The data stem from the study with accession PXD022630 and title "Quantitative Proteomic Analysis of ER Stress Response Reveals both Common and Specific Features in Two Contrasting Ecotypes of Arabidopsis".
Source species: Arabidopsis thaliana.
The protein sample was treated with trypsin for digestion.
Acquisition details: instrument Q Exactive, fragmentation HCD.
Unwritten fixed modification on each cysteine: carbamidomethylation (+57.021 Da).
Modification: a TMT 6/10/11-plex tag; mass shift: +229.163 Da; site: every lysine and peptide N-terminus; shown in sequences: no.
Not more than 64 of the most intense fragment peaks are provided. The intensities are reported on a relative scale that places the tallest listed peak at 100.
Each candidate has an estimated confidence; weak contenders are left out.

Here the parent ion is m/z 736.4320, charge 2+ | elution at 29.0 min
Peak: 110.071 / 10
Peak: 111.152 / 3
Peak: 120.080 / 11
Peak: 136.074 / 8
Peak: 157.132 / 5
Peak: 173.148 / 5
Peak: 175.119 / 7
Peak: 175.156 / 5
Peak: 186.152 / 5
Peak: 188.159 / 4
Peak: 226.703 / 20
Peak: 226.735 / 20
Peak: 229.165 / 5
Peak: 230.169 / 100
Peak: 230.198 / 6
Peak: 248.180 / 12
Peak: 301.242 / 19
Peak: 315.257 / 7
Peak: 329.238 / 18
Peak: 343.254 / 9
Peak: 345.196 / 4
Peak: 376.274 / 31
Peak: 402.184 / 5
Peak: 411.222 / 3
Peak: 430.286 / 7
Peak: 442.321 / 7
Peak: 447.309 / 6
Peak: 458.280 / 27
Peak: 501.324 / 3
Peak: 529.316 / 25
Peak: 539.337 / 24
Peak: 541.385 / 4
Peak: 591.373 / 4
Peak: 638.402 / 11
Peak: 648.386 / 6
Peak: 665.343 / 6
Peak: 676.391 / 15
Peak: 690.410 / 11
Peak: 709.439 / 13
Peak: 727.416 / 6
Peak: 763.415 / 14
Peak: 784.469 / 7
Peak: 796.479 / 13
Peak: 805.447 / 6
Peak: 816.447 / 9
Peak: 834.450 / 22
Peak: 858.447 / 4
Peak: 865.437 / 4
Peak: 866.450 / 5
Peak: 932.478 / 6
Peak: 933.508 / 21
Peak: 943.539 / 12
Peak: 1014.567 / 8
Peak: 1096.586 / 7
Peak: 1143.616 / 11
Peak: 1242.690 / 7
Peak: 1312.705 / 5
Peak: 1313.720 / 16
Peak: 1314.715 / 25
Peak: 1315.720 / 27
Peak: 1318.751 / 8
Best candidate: VEAFSAVYK
Certainty: secure, 99%
Close rivals: none
Molecular formula: C64[13C]8H112N12[15N]2O18 | Calculated mass: 1470.8488 Da | Error: +0.4 ppm | Backbone bonds with an ion: 8 of 8 | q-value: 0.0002 | From protein: Small ribosomal subunit protein eS7z (RPS7A, Q9C514) | Location: 167-175 | Precursor neutral mass: 1470.849 Da | Residues the ladder does not order: none
Annotated peaks:
Peak: 110.071 / 10 unassigned
Peak: 111.152 / 3 unassigned
Peak: 120.080 / 11 F immonium
Peak: 136.074 / 8 Y immonium
Peak: 157.132 / 5 unassigned
Peak: 173.148 / 5 unassigned
Peak: 175.119 / 7 unassigned
Peak: 175.156 / 5 unassigned
Peak: 186.152 / 5 unassigned
Peak: 188.159 / 4 unassigned
Peak: 226.703 / 20 unassigned
Peak: 226.735 / 20 unassigned
Peak: 229.165 / 5 unassigned
Peak: 230.169 / 100 tag ion
Peak: 230.198 / 6 unassigned
Peak: 248.180 / 12 unassigned
Peak: 301.242 / 19 a1
Peak: 315.257 / 7 unassigned
Peak: 329.238 / 18 b1
Peak: 343.254 / 9 unassigned
Peak: 345.196 / 4 unassigned
Peak: 376.274 / 31 y1
Peak: 402.184 / 5 unassigned
Peak: 411.222 / 3 unassigned
Peak: 430.286 / 7 a2
Peak: 442.321 / 7 unassigned
Peak: 447.309 / 6 unassigned
Peak: 458.280 / 27 b2
Peak: 501.324 / 3 a3
Peak: 529.316 / 25 b3
Peak: 539.337 / 24 y2
Peak: 541.385 / 4 unassigned
Peak: 591.373 / 4 unassigned
Peak: 638.402 / 11 y3
Peak: 648.386 / 6 a4
Peak: 665.343 / 6 unassigned
Peak: 676.391 / 15 b4
Peak: 690.410 / 11 unassigned
Peak: 709.439 / 13 y4
Peak: 727.416 / 6 parent-H2O^2+
Peak: 763.415 / 14 b5
Peak: 784.469 / 7 unassigned
Peak: 796.479 / 13 y5
Peak: 805.447 / 6 unassigned
Peak: 816.447 / 9 b6-H2O
Peak: 834.450 / 22 b6
Peak: 858.447 / 4 unassigned
Peak: 865.437 / 4 unassigned
Peak: 866.450 / 5 unassigned
Peak: 932.478 / 6 unassigned
Peak: 933.508 / 21 b7
Peak: 943.539 / 12 y6
Peak: 1014.567 / 8 y7
Peak: 1096.586 / 7 b8
Peak: 1143.616 / 11 y8
Peak: 1242.690 / 7 unassigned
Peak: 1312.705 / 5 unassigned
Peak: 1313.720 / 16 unassigned
Peak: 1314.715 / 25 unassigned
Peak: 1315.720 / 27 unassigned
Peak: 1318.751 / 8 unassigned